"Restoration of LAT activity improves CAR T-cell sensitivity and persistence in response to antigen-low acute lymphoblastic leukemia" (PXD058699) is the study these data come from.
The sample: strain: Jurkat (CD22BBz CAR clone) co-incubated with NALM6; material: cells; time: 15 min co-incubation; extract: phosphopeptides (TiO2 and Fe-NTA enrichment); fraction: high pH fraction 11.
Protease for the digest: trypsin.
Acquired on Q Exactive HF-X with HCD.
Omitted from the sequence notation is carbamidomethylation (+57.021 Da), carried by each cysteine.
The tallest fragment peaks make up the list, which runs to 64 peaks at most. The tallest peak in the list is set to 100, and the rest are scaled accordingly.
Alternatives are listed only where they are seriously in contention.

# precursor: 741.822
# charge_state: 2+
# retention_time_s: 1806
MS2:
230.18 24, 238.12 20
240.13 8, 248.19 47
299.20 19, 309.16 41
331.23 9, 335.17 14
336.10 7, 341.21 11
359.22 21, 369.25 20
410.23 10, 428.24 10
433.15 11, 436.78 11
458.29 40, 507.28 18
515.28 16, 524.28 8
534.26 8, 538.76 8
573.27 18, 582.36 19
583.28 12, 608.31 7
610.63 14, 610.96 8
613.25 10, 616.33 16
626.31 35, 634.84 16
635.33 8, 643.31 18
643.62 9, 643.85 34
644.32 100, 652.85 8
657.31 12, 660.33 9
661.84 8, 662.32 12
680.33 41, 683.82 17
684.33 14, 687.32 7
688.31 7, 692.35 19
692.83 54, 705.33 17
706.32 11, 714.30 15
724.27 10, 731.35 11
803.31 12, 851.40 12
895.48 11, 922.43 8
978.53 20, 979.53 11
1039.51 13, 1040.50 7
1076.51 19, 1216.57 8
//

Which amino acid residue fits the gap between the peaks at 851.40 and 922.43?
It works out to 71.03, which fits alanine (A) (residue mass 71.04).

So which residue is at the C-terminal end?
Lysine [K].

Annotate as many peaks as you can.
- y2+ +PK(+4.03), 248.19
- y5+ +PGT(+79.97), 583.28
- y6+ +P, 680.33
- y8+ +GN, 851.40
- y9+ +A, 922.43
- y11+ +PG, 1076.51
- y11++, 538.76
- b3+ +APA, 240.13
- b9+, 803.31
- y2-H2O+, 230.18
- y3-H3PO4+, 331.23
- y6-H3PO4+, 582.36
- y6-H2O+, 662.32
- y11-H3PO4+, 978.53
- y12-H3PO4++, 573.27
- y12-H2O++, 613.25
- y13-H3PO4+, 1216.57
- y14-H3PO4++, 657.31
- b4-H3PO4+, 309.16
- b7-H3PO4+, 534.26
- b9-H3PO4+, 705.33
- precursor-H3PO4++, 692.83
- int PAS(+79.97), 336.10
- int PAS(+79.97)P, 433.15

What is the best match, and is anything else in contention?
APAS(+79.97)PGAGNPPGT(+79.97)PK(+4.03)
Reliability: confident, 99%